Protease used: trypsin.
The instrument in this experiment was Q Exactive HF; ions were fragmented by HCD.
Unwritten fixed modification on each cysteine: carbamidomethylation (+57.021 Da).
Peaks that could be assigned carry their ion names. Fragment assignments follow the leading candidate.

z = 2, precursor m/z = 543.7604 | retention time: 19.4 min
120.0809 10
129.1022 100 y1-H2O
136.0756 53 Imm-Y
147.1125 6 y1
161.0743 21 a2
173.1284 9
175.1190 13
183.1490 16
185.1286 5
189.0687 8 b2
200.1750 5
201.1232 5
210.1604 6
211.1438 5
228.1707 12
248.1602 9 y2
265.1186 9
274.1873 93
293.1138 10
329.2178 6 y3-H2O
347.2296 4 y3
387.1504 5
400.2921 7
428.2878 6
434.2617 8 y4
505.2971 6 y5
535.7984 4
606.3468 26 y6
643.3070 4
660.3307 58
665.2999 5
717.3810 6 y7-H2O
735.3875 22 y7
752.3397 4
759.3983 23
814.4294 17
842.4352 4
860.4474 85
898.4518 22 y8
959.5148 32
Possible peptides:
- GMYETASVTK [0.99]
Elemental formula: C46H75N11O17S | Calculated monoisotopic mass: 1085.5063 Da | Bonds covered: 8 of 9 | Observed mass: 1085.506 Da